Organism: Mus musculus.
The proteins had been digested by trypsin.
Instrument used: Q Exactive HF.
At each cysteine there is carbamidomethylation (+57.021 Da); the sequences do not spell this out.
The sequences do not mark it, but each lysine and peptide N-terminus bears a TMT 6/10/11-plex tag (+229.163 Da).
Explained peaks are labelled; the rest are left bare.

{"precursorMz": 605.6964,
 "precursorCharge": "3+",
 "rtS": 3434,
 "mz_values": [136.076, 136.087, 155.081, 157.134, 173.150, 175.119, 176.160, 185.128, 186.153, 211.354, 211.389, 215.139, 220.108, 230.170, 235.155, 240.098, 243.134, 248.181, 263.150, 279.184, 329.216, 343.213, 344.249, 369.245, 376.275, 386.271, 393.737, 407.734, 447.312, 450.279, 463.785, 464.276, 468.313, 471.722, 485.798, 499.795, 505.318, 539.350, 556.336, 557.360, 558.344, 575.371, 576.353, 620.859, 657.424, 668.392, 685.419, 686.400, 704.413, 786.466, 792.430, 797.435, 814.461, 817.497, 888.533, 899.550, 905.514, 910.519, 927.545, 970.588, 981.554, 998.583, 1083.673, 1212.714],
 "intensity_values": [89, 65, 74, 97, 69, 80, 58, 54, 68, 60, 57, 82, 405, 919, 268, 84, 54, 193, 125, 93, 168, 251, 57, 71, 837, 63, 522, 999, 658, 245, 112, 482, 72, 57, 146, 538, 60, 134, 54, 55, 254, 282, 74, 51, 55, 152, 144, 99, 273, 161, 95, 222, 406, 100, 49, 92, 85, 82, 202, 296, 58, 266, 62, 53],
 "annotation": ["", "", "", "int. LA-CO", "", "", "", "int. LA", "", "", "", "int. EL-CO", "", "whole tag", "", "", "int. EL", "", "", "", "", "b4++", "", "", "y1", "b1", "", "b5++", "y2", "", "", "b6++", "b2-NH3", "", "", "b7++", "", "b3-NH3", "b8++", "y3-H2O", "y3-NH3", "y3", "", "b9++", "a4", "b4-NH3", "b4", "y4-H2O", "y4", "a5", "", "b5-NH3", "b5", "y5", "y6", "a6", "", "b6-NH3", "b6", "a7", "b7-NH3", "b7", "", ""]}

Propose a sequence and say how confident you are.
RVAEELALEQAK
Estimated confidence: high, 99%
Could also be: none

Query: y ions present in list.
y1, y2, y3, y4, y5 and y6.

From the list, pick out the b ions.
b1, b4, b5, b6, b7, b8 and b9.

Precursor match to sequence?
Calc. m/z 605.6962, error +0.3 ppm.

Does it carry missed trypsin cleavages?
Number missed: 1, directly after R1.